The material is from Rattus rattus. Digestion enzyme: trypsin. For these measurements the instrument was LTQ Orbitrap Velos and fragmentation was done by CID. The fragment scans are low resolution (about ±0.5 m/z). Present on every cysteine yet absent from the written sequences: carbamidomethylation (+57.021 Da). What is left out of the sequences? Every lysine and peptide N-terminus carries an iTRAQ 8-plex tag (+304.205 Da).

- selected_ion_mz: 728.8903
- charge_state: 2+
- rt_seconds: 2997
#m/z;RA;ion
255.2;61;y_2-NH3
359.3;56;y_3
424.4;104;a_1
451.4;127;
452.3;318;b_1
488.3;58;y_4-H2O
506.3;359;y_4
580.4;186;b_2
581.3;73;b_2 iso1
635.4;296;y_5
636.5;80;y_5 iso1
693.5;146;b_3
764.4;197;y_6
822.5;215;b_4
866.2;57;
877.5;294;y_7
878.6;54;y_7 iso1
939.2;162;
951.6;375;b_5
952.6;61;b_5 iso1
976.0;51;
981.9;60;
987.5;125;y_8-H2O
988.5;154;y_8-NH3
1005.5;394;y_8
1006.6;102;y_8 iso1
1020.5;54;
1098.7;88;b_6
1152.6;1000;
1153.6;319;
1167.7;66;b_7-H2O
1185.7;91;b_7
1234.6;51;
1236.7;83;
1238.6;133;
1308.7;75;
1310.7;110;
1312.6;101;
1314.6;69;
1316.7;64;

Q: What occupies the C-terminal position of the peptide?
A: R (arginine).

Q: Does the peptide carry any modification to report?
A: Nope.

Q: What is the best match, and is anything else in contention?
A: FQLEEFSPR
Certainty: 99%
Other contenders: none in contention

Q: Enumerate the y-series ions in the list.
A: y3, y4, y5, y6, y7 and y8.

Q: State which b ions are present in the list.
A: b1, b2, b3, b4, b5, b6 and b7.

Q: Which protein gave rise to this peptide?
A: Cell adhesion molecule 4 (Cadm4, Q1WIM1, Rattus norvegicus), residues 77 to 85.